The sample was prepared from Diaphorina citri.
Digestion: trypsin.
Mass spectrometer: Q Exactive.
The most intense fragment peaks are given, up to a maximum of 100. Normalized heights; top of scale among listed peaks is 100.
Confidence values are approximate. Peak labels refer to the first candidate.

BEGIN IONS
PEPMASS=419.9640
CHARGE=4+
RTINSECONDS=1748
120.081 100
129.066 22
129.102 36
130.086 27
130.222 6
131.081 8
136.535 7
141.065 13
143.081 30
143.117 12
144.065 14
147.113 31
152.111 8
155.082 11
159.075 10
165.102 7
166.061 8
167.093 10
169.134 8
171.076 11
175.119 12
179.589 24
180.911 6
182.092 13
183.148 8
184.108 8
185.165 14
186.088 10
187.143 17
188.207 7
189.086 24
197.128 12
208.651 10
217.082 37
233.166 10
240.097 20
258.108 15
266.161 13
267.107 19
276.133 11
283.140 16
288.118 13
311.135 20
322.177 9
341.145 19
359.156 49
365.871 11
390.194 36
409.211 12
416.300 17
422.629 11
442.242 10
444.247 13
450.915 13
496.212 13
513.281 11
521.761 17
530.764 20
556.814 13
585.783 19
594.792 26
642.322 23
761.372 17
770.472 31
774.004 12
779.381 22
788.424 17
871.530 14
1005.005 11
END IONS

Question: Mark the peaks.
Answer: y(1) = 147.113, y(4) = 442.242, y(5) = 513.281, y(6) = 642.322, y(7) = 779.381, y(7)^2 = 390.194, b(2) = 143.081, b(3) = 258.108, b(4) = 359.156, y(1)-18 = 129.102, y(1)-17 = 130.086, y(2)-18 = 266.161, y(7)-18 = 761.372, y(10)-17^2 = 530.764, y(11)-17^2 = 594.792, b(3)-18 = 240.097, b(4)-18 = 341.145, int(ADT) = 288.118

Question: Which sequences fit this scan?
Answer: AADTLQQAVHEATGHK
Confidence: firm

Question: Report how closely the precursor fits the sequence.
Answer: The error is -0.5 ppm relative to the theoretical m/z of 419.9642.

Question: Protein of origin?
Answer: Uncharacterized protein LOC108253232 (LOC108253232, A0A3Q0JB07), residues 181 to 196; number of other genes with the same peptide: 1.

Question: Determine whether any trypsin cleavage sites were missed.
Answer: Missed cleavages: none.

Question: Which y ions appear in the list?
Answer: y1, y4, y5, y6 and y7.